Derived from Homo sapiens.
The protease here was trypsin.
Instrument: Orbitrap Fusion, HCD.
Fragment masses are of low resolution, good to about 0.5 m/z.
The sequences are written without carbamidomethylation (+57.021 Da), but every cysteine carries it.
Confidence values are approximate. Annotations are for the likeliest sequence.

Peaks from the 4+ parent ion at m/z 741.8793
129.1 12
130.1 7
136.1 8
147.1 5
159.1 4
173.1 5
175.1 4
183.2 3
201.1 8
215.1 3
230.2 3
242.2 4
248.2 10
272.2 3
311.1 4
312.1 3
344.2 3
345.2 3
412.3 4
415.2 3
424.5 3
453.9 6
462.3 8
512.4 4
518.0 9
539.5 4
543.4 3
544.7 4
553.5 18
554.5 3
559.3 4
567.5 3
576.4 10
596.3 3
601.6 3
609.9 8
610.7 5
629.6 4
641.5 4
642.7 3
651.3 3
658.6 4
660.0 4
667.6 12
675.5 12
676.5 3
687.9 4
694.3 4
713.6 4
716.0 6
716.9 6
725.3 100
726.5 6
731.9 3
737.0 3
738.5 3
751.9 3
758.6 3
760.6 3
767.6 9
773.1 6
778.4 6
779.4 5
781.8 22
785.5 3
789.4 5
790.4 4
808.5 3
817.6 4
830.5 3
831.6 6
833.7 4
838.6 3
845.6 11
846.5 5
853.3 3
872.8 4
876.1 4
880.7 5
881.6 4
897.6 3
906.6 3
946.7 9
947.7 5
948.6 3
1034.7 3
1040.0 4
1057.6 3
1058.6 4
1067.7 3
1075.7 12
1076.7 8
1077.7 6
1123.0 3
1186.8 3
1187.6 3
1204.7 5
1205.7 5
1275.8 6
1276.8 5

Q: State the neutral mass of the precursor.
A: Mass (neutral) 2963.488 Da, computed as (m/z − 1.00728) × 4.

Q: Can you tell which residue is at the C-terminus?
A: Lysine [K].

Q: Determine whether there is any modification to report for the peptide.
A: Affirmative: formylation on K20.

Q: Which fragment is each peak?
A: 147.1 [y1], 248.2 [y2], 462.3 [y4], 576.4 [y5], 675.5 [y6], 831.6 [y7], 946.7 [y8], 1075.7 [y9], 1204.7 [y10], 1275.8 [y11], 641.5 [b6], 778.4 [b7], 906.6 [b8], 1034.7 [b9], 518.0 [b9(2+)], 667.6 [b12(2+)], 725.3 [b13(2+)], 781.8 [b14(2+)], 845.6 [b15(2+)], 129.1 [y1-H2O], 1057.6 [y9-H2O], 553.5 [b10(2+) or b5-NH3], 676.5 [y6 isotope], 947.7 [y8 isotope], 1076.7 [y9 isotope], 1276.8 [y11 isotope]

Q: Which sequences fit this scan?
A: KALQEAHQQALDDLQAEEDK[Formyl]VNTLTK
Assignment confidence: 0.90
Alternative assignments: none

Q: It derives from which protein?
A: Myosin-7 (MYH7, P12883), residues 997 to 1022.